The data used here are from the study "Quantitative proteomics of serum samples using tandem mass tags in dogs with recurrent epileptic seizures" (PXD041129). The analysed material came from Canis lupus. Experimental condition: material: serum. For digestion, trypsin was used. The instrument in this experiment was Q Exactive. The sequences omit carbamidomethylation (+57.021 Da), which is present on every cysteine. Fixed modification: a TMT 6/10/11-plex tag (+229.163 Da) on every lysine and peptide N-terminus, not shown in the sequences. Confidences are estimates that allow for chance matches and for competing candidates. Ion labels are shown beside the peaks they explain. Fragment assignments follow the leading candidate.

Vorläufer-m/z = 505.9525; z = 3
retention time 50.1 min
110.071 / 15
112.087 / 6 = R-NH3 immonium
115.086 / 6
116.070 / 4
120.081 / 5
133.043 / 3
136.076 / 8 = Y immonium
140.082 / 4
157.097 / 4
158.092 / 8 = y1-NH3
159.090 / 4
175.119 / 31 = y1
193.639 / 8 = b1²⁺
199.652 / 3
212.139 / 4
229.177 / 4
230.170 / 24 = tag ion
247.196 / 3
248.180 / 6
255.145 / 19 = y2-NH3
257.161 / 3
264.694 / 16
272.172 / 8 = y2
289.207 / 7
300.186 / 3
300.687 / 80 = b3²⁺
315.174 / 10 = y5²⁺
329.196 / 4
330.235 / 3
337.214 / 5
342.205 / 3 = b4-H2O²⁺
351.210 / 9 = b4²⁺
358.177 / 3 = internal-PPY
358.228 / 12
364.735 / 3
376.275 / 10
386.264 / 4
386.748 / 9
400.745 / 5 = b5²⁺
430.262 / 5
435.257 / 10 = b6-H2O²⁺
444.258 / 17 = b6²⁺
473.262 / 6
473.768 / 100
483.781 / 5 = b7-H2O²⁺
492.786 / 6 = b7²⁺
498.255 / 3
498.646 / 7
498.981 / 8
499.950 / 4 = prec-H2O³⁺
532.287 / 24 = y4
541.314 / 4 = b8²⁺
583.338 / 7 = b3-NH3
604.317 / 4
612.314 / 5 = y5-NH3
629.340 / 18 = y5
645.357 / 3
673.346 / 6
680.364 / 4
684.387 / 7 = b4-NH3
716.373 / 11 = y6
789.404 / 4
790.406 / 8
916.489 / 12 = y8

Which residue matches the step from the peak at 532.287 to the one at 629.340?
Peak-to-peak difference 97.053; matches proline (P), residue mass 97.053.

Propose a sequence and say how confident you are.
* RVDTVSPPYPR	secure

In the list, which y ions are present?
y1, y2, y4, y5, y6 and y8.